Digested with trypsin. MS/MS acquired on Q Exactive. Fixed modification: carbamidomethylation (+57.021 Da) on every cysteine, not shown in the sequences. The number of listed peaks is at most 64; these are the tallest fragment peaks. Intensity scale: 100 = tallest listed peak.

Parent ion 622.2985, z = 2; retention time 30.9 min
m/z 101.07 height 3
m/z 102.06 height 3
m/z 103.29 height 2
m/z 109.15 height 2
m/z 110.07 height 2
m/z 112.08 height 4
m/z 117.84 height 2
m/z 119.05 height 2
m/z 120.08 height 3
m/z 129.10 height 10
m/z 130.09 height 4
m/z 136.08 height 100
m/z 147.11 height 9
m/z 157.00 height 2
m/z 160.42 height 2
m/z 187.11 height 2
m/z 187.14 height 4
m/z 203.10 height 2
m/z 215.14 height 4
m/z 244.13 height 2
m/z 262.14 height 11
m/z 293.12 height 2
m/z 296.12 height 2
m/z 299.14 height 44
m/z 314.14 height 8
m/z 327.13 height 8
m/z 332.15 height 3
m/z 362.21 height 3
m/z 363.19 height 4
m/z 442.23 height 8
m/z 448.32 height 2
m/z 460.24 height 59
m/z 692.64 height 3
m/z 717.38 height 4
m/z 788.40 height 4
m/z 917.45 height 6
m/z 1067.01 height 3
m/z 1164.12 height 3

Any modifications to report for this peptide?
No reportable modification.

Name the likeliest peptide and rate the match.
YYEASGIPTDK
Posterior probability: 0.99

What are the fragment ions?
102.06 (immonium E), 129.10 (y1-H2O), 130.09 (y1-NH3), 136.08 (immonium Y), 147.11 (y1), 244.13 (y2-H2O), 262.14 (y2), 296.12 (internal PTD-H2O), 299.14 (a2), 314.14 (internal PTD), 327.13 (b2), 363.19 (y3), 442.23 (y4-H2O), 460.24 (y4), 717.38 (y7), 917.45 (y9)

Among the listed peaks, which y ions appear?
y1, y2, y3, y4, y7 and y9.

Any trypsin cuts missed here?
None.

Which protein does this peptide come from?
Glutamate synthase (NADPH) small subunit (TPE_2308, S5ZQ60, Treponema pedis), residues 475 to 485.

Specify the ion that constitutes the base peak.
The m/z 136.08 peak is immonium Y, meaning the immonium ion of tyrosine.